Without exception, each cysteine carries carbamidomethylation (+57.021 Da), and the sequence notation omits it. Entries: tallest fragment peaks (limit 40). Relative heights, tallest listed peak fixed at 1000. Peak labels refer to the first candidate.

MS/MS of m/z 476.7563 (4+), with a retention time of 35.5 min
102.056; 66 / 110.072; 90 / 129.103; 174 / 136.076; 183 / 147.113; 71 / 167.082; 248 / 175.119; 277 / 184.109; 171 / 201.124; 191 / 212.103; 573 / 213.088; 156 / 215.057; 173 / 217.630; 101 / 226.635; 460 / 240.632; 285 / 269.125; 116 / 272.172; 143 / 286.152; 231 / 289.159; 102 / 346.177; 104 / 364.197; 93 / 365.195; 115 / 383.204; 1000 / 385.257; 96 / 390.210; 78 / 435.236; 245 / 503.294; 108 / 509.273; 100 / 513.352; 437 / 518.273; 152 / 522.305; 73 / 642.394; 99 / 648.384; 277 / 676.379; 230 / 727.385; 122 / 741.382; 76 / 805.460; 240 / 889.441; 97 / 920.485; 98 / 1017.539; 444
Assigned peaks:
ion	m/z
a1	102.056
y1-H2O	129.103
imm(Y)	136.076
y1	147.113
internal PN-CO	184.109
internal PN	212.103
internal PD	213.088
b4^2	240.632
b2-NH3	269.125
b2	286.152
b5^2	289.159
b3-H2O	365.195
b3	383.204
b8-H2O^2	435.236
y8^2	509.273
y4	513.352
y5	642.394
a6	648.384
b6	676.379
y6	805.460
y7	920.485
y8	1017.539
Likeliest peptide: ERPPPVPNPDYEPIRK
P(correct): 0.99
PTMs: none | Chemical formula: C86H134N24O25 | Error: +0.5 ppm | Matched intensity: 67% | Backbone bonds with an ion: 11 of 15 | Observed mass: 1902.996 Da | Order not shown by the fragments: E1-R2, P7-N8, P13-R15

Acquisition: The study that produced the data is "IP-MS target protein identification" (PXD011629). Conditions of this sample: material: SDS-PAGE gel band of immunoprecipitate; treatment: immunoprecipitation with monoclonal antibody; extract: antibody pull-down, in-gel digest. Proteolysis was carried out with trypsin. Fragmentation used: HCD.